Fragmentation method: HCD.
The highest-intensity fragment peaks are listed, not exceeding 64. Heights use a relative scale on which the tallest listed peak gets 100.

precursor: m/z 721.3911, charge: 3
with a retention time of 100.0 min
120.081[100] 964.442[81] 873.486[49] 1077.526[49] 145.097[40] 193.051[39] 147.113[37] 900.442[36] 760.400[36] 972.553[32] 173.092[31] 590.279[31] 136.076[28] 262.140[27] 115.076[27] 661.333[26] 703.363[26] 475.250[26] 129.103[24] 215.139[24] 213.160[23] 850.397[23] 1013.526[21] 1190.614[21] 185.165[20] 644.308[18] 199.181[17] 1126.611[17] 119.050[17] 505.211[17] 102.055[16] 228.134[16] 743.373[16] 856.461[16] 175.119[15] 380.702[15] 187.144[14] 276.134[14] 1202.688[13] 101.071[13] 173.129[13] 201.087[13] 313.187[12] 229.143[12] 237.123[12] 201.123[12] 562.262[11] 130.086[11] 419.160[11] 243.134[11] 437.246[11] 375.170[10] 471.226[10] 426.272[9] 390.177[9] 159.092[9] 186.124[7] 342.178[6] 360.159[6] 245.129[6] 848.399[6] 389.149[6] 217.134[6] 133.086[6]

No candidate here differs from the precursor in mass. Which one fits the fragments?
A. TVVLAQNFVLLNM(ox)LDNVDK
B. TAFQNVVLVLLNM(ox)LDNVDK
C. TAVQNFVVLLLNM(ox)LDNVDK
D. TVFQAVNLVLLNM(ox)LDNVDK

Answer: B
Matched b and y fragment ions: 12 for A, 15 for B, 13 for C and 13 for D.

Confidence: 99%
Marked peaks: imm(Q) = 101.071 | imm(F) = 120.081 | y1-H2O = 129.103 | y1-NH3 = 130.086 | a2 = 145.097 | y1 = 147.113 | b2 = 173.092 | VL-CO internal = 185.165 | VL internal = 213.160 | LN internal = 228.134 | y2 = 262.140 | FQ internal = 276.134 | NVV internal = 313.187 | QNV internal = 342.178 | LNM(ox) internal = 375.170 | FQN internal = 390.177 | NVVL internal = 426.272 | y4 = 475.250 | b5 = 562.262 | y5 = 590.279 | b6-NH3 = 644.308 | b6 = 661.333 | y6 = 703.363 | b7-NH3 = 743.373 | b7 = 760.400 | y7 = 850.397 | b8-NH3 = 856.461 | b8 = 873.486 | y8-CH4SO = 900.442 | y8 = 964.442 | b9 = 972.553 | y9-CH4SO = 1013.526 | y9 = 1077.526 | y10-CH4SO = 1126.611 | y10 = 1190.614